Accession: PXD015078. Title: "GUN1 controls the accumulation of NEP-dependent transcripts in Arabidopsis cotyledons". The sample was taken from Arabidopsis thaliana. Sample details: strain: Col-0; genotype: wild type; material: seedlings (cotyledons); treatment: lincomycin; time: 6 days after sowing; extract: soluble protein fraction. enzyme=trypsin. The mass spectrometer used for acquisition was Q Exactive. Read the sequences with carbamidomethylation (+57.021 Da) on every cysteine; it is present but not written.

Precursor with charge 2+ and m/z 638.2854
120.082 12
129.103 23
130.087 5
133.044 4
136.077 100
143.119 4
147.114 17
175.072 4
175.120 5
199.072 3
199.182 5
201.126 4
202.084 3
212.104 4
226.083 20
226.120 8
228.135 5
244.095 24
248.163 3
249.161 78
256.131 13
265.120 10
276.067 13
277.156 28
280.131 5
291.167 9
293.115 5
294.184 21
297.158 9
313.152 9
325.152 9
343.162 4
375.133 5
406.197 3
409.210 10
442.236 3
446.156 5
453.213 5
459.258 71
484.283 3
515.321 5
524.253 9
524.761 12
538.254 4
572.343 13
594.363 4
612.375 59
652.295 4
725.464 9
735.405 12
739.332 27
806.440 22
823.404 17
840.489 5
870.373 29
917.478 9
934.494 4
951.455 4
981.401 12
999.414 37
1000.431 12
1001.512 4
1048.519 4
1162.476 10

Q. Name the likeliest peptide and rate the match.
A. LYEMSNEDFK
Match confidence: 0.99

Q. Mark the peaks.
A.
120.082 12 imm F
129.103 23 y1-H2O
130.087 5 y1-NH3
133.044 4 ?
136.077 100 imm Y
143.119 4 ?
147.114 17 y1
175.072 4 ?
175.120 5 ?
199.072 3 ?
199.182 5 ?
201.126 4 ?
202.084 3 internal SN
212.104 4 ?
226.083 20 internal NE-H2O
226.120 8 ?
228.135 5 ?
244.095 24 internal NE
248.163 3 ?
249.161 78 a2
256.131 13 ?
265.120 10 internal YE-CO
276.067 13 ?
277.156 28 b2
280.131 5 ?
291.167 9 ?
293.115 5 internal YE
294.184 21 y2
297.158 9 ?
313.152 9 ?
325.152 9 ?
343.162 4 ?
375.133 5 ?
406.197 3 b3
409.210 10 y3
442.236 3 ?
446.156 5 internal SNED
453.213 5 ?
459.258 71 ?
484.283 3 ?
515.321 5 ?
524.253 9 ?
524.761 12 ?
538.254 4 y4
572.343 13 ?
594.363 4 ?
612.375 59 ?
652.295 4 y5
725.464 9 ?
735.405 12 ?
739.332 27 y6
806.440 22 ?
823.404 17 ?
840.489 5 ?
870.373 29 y7
917.478 9 ?
934.494 4 ?
951.455 4 ?
981.401 12 y8-H2O
999.414 37 y8
1000.431 12 ?
1001.512 4 ?
1048.519 4 ?
1162.476 10 y9

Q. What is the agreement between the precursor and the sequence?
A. With a calculated m/z of 638.2817, the error comes to +5.8 ppm.

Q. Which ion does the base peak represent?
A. The ion imm Y gives the peak at m/z 136.077; it corresponds to the immonium ion of tyrosine.

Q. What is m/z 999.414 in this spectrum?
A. The ion observed at m/z 999.414 is y8. It represents the last 8 residues (EMSNEDFK), charge 1+.